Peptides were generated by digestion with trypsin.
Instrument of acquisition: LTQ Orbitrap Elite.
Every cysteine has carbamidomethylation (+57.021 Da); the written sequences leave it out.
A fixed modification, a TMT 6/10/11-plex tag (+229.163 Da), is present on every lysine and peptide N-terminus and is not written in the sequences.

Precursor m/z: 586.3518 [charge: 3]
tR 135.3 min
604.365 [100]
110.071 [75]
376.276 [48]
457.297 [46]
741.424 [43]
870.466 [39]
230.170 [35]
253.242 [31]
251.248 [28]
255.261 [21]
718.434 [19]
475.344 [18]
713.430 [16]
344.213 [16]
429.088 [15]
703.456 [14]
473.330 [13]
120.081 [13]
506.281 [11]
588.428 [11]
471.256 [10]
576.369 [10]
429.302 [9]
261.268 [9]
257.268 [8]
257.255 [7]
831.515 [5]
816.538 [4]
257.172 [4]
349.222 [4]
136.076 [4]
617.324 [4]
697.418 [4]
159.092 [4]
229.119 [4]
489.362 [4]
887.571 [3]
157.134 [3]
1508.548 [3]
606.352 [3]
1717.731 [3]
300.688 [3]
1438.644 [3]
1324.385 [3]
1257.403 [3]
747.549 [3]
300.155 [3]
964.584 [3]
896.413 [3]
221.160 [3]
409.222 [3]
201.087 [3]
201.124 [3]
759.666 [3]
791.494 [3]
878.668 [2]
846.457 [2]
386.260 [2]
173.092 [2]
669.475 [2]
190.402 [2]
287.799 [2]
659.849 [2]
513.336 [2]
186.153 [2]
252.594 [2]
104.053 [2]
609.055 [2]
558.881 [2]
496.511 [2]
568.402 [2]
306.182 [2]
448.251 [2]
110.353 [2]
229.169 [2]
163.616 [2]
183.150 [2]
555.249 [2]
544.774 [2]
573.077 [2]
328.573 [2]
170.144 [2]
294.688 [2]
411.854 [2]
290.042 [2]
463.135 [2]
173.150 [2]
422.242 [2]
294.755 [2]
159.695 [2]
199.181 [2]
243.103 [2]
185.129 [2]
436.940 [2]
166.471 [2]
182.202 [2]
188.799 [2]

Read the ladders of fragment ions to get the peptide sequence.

Neutral precursor mass: 1756.034 Da, from m/z 586.3518 at charge 3+.

y-ion series, C-terminus onward, starting at 19.018 (water plus a proton):
y1 376.276: +357.258 = K(+229.16)
y2 475.344: +99.068 = V
y3 588.428: +113.084 = L/I
y4 703.456: +115.028 = D
y5 816.538: +113.082 = L/I
y6 887.571: +71.033 = A
What remains between the final y ion and the whole peptide (MH+)? 869.47 = a gap, left open

b series from the N-terminal end, starting value H+ (1.007):
b1 344.213: +343.206 = N with the terminal +229.16
b2 457.297: +113.084 = L/I
b3 604.365: +147.068 = F
b4 741.424: +137.059 = H
b5 870.466: +129.042 = E

matched_peptide = NIFHEAIDLVK; calculated_mass = 1756.029 Da. The mass differences alone cannot distinguish L from I.

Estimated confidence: very strong
Assignments: y1 376.28 | y2 475.34 | y3 588.43 | y4 703.46 | y5 816.54 | y6 887.57 | b1 344.21 | b2 457.30 | b3 604.37 | b4 741.42 | b5 870.47 | b6(2+) 471.26 | a2 429.30 | a3 576.37 | a4 713.43 | AI-CO internal 157.13 | EA-CO internal 173.09 | AI internal 185.13 | EA internal 201.09 | ID-CO internal 201.12 | ID internal 229.12 | AID internal 300.16 | immonium H 110.07 | immonium F 120.08 | cleaved tag 230.17